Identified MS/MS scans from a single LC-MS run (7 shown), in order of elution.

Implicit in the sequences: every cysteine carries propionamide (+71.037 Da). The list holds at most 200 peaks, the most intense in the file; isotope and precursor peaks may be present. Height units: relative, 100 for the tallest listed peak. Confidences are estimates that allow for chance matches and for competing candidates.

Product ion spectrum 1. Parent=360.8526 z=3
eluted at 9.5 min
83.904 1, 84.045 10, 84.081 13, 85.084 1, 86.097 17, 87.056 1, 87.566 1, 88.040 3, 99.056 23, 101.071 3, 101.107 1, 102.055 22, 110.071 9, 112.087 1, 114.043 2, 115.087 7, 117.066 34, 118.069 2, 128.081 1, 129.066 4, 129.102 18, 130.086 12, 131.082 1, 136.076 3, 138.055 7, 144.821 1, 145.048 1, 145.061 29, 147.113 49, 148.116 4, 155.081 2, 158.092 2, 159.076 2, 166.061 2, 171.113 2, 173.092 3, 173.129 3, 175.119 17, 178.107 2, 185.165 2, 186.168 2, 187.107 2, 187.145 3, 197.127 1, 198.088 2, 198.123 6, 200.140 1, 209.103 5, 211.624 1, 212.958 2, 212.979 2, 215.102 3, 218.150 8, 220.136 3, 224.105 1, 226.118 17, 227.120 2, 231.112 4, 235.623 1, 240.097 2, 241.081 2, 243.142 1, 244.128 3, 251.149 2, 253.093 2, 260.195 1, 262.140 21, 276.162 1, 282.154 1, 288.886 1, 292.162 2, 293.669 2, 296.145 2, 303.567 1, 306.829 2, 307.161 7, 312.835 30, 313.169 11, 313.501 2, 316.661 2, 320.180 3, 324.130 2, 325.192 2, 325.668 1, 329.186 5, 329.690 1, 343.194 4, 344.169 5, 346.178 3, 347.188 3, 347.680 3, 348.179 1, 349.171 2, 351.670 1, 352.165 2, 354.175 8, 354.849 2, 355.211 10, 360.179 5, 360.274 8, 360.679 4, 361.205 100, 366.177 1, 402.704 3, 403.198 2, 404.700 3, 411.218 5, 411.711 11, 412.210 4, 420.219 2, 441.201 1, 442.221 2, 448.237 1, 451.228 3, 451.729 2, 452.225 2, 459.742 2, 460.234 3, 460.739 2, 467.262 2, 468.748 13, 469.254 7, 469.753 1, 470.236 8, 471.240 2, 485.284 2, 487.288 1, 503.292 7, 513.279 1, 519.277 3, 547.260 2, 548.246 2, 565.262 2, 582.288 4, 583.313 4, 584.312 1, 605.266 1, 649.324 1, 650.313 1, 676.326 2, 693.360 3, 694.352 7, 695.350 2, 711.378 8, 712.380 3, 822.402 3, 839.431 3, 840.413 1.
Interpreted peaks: 84.05 imm Q-NH3, 84.08 imm K-NH3, 85.08 imm K-NH3 isotope, 86.10 imm L/I, 88.04 imm D, 101.07 imm Q, 101.11 imm K, 110.07 imm H, 117.07 a2, 118.07 a2 isotope, 129.10 y1-H2O, 130.09 y1-NH3, 145.06 b2, 147.11 y1, 148.12 y1 isotope, 178.11 y3^2+, 198.12 internal PQ-CO, 200.14 y2-H2O, 209.10 internal HA, 218.15 y2, 224.11 b3-H2O, 226.12 internal PQ, 227.12 internal PQ isotope, 235.62 y4^2+, 253.09 internal DH, 292.16 y5^2+, 312.84 y8^3+, 313.17 y8^3+ isotope, 313.50 y8^3+ 2nd isotope, 324.13 internal DHA, 347.19 y6-H2O^2+, 347.68 y6-NH3^2+, 348.18 y6-NH3^2+ isotope, 352.17 b4-H2O, 354.18 internal PQQ, 354.85 p-H2O^3+, 355.21 y3, 366.18 internal IDH, 411.22 y7-H2O^2+, 411.71 y7-NH3^2+, 412.21 y7-NH3^2+ isotope, 420.22 y7^2+, 452.23 y4-H2O, 459.74 y8-H2O^2+, 460.23 y8-NH3^2+, 460.74 y8-NH3^2+ isotope, 467.26 internal PQQI, 468.75 y8^2+, 469.25 y8^2+ isotope, 469.75 y8^2+ 2nd isotope, 470.24 y4, 471.24 y4 isotope, 582.29 internal PQQID, 583.31 y5, 584.31 y5 isotope, 693.36 y6-H2O, 694.35 y6-NH3, 695.35 y6-NH3 isotope, 711.38 y6, 712.38 y6 isotope, 822.40 y7-NH3, 839.43 y7
Potential peptides:
1. GSPQQIDHAK: confident
PTMs: none; Chemical formula: C45H73N15O16; Bond coverage: 8 of 9; Protein match: Far upstream element-binding protein 2 (KHSRP, A0A3Q1NE05); Order not shown by the fragments: G1-S2

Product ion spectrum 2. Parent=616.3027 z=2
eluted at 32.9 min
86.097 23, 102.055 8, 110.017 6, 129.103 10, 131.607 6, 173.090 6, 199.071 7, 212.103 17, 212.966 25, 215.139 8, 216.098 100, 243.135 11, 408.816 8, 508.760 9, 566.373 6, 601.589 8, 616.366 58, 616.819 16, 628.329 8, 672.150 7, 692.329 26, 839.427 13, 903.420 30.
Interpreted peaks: 86.10 imm L/I, 129.10 y1-H2O, 199.07 b2-NH3, 212.10 internal PN, 216.10 b2, 508.76 y9^2+, 628.33 y6-CH4SO, 692.33 y6, 839.43 y8-CH4SO, 903.42 y8
Potential peptides:
1. TNLPNPSVDM[+15.9949]K: probable
PTMs: oxidation on M10; Chemical formula: C51H86N14O19S; Bond coverage: 3 of 10; Protein match: Polyamine-transporting ATPase 13A3 (ATP13A3, E1BG26); Order not shown by the fragments: T1-N2, P4-N5, P6-K11

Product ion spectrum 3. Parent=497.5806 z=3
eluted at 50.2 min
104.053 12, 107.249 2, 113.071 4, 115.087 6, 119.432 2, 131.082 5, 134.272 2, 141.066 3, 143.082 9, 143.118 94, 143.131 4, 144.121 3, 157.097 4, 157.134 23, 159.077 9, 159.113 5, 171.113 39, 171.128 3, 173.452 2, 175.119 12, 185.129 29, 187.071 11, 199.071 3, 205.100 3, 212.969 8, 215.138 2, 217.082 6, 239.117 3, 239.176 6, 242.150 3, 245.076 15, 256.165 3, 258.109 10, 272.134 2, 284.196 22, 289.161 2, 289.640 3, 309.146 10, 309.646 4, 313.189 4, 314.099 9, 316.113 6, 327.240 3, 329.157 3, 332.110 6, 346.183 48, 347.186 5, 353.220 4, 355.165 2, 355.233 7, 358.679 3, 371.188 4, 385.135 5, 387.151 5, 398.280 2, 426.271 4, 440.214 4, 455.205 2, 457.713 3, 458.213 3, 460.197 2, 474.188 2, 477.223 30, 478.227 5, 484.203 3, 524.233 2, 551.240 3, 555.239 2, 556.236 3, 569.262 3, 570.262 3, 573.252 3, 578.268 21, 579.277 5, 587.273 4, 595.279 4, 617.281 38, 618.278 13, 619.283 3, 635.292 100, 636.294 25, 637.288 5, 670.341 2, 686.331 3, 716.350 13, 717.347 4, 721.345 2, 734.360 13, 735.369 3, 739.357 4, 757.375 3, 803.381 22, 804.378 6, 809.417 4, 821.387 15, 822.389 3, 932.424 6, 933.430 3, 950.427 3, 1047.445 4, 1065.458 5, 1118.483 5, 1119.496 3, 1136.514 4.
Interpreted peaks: 104.05 imm M, 115.09 internal AA-CO, 131.08 internal GT-CO, 141.07 internal GT-H2O, 143.08 internal AA, 143.12 a2, 144.12 a2 isotope, 157.10 internal VG, 157.13 internal LA-CO, 159.08 internal GT, 171.11 b2, 175.12 y1, 185.13 internal LA, 187.07 internal AD, 199.07 internal ES-H2O, 217.08 internal ES, 239.12 y4^2+, 245.08 internal DE, 256.17 internal LAA, 258.11 internal AAD, 272.13 y2-NH3, 284.20 b3, 289.16 y2, 289.64 y5^2+, 309.15 y6-H2O^2+, 309.65 y6-H2O^2+ isotope, 314.10 internal DES-H2O, 316.11 internal ADE, 327.24 a4, 329.16 y3-NH3, 332.11 internal DES, 346.18 y3, 347.19 y3 isotope, 355.23 b4, 358.68 y7-H2O^2+, 387.15 internal AADE, 426.27 b5, 460.20 y4-NH3, 477.22 y4, 478.23 y4 isotope, 524.23 y10-H2O^2+, 578.27 y5, 579.28 y5 isotope, 617.28 y6-H2O, 635.29 y6, 636.29 y6 isotope, 670.34 b7, 716.35 y7-H2O, 717.35 y7-H2O isotope, 734.36 y7, 735.37 y7 isotope, 739.36 b8-H2O, 757.38 b8, 803.38 y8-H2O, 804.38 y8-H2O isotope, 821.39 y8, 822.39 y8 isotope, 932.42 y9-H2O, 933.43 y9-H2O isotope, 950.43 y9, 1047.45 y10-H2O, 1065.46 y10, 1118.48 y11-H2O, 1119.50 y11-H2O isotope, 1136.51 y11
Potential peptides:
1. GILAADESVGTMGNR: confident
PTMs: none; Chemical formula: C60H103N19O23S; Bond coverage: 13 of 14; Protein match: Fructose-bisphosphate aldolase B (ALDOB, Q3T0S5); Order not shown by the fragments: G1-I2

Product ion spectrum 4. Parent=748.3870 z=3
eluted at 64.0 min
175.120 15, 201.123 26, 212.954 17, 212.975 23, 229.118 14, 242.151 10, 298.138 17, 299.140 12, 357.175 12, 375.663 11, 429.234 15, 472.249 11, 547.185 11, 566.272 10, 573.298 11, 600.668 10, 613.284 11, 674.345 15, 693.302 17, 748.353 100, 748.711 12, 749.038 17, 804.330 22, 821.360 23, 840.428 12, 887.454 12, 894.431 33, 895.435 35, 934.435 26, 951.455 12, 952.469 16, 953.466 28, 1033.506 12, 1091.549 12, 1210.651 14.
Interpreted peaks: 201.12 a2, 229.12 b2, 357.18 b3, 429.23 internal SLEV, 613.28 internal PGESLE, 693.30 y6, 804.33 y7-NH3, 821.36 y7, 887.45 y16^2+, 934.44 y8, 1033.51 y9, 1210.65 b11
Potential peptides:
1. DLQIKPGESLEVIQNTDDTK: probable
PTMs: none; Chemical formula: C95H159N25O37; Bond coverage: 7 of 19; Protein match: FYN-binding protein 1 (FYB1, A0AAA9SAB5); Order not shown by the fragments: D1-L2, K5-E11, N15-K20

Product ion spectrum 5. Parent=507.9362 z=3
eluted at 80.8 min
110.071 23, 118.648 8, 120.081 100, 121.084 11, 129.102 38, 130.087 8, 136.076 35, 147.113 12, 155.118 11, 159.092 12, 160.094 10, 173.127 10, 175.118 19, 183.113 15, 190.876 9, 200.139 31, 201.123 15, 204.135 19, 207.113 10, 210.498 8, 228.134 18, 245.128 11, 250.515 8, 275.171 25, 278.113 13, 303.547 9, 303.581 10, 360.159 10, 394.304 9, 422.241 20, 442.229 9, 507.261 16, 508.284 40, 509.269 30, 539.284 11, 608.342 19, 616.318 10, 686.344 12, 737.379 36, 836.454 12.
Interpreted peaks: 120.08 imm F, 121.08 imm F isotope, 129.10 y1-H2O, 130.09 y1-NH3, 147.11 y1, 200.14 a2, 204.14 y2, 228.13 b2, 245.13 internal PF, 275.17 y3, 360.16 internal DPF, 422.24 y4, 442.23 b4, 539.28 b5, 608.34 y6, 686.34 b6, 737.38 y7, 836.45 y8
Potential peptides:
1. NLVDPFVEVSFAGK: confident
PTMs: none; Chemical formula: C71H108N16O21; Bond coverage: 10 of 13; Order not shown by the fragments: N1-L2, V3-D4, V9-S10

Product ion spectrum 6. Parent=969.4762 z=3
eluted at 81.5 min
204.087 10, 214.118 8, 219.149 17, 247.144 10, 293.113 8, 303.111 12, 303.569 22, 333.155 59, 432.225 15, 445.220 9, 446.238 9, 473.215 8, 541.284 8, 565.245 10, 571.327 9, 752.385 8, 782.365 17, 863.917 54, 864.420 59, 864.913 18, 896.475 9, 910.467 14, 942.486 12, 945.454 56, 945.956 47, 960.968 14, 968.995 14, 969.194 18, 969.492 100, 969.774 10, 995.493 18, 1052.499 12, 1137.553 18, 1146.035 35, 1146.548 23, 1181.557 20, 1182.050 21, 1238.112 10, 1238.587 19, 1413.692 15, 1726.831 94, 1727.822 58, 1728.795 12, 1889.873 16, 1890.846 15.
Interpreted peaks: 214.12 internal NV, 219.15 internal FV-CO, 247.14 internal FV, 293.11 internal EY, 303.11 internal GMN, 333.16 b3, 432.23 b4, 782.37 y6, 863.92 y14^2+, 864.42 y14^2+ isotope, 910.47 y7, 945.45 y15^2+, 945.96 y15^2+ isotope, 1146.04 y19^2+, 1181.56 y20^2+, 1182.05 y20^2+ isotope, 1238.11 y21^2+, 1413.69 y11, 1726.83 y14, 1727.82 y14 isotope, 1889.87 y15
Potential peptides:
1. GQFVLAGMNVYPSEFENIKEEYSVR: probable
PTMs: none; Chemical formula: C131H196N32O41S; Bond coverage: 9 of 24; Protein match: Protein disulfide-isomerase A5 (PDIA5, Q2KIL5); Order not shown by the fragments: G1-F3, G7-V10, P12-E14, F15-I18, E20-R25

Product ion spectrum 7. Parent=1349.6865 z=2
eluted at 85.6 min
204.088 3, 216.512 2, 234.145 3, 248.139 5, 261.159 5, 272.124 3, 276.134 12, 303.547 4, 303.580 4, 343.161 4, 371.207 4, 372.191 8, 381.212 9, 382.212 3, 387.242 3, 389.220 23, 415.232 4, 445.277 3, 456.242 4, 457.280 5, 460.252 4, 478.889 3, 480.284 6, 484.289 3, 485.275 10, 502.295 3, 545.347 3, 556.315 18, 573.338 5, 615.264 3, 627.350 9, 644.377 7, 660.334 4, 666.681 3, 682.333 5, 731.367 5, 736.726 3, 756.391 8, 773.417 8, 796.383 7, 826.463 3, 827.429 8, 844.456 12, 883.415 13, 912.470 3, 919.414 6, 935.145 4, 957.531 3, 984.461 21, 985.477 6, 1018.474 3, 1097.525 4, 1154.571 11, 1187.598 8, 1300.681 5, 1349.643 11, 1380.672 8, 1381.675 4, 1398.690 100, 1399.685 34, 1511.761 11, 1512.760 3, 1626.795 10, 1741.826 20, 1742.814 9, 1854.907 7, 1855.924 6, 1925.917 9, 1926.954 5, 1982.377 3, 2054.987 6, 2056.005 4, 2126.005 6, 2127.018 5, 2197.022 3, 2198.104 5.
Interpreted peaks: 234.15 y2, 248.14 a2, 261.16 internal FL, 272.12 internal AAE, 276.13 b2, 343.16 internal AAEA, 371.21 b3-H2O, 372.19 b3-NH3, 381.21 y3, 382.21 y3 isotope, 389.22 b3, 415.23 internal IPFG, 445.28 internal FLLA, 480.28 y4, 484.29 b4-H2O, 485.28 b4-NH3, 502.30 b4, 545.35 a5, 556.32 b5-NH3, 573.34 b5, 627.35 b6-NH3, 644.38 b6, 682.33 y6, 756.39 y14^2+, 773.42 b7, 796.38 y7, 827.43 b8-NH3, 844.46 b8, 883.42 y8, 957.53 b9, 984.46 y9, 1154.57 y11, 1187.60 b11, 1300.68 b12, 1380.67 y13-H2O, 1381.68 y13-H2O isotope, 1398.69 y13, 1399.69 y13 isotope, 1511.76 y14, 1512.76 y14 isotope, 1626.80 y15, 1741.83 y16, 1854.91 y17, 1855.92 y17 isotope, 2054.99 y19, 2056.01 y19 isotope, 2126.01 y20, 2127.02 y20 isotope
Potential peptides:
1. QFLLAAEAIDDIPFGITSNSDVFSK: confident
PTMs: none; Chemical formula: C123H188N28O40; Bond coverage: 19 of 24; Protein match: Protein disulfide-isomerase (P4HB, F6Q9Q9); Order not shown by the fragments: Q1-F2, P13-F14, G15-I16, S20-D21, S24-K25

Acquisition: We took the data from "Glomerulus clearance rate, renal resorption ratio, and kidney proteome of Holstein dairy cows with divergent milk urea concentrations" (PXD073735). The sample derives from Bos taurus. Experimental condition: strain: German Holstein; material: kidney cortex and medulla; medium: total mixed ration, 15% crude protein. Enzymatic digestion was performed using trypsin. The experiment used Q Exactive HF as its mass spectrometer.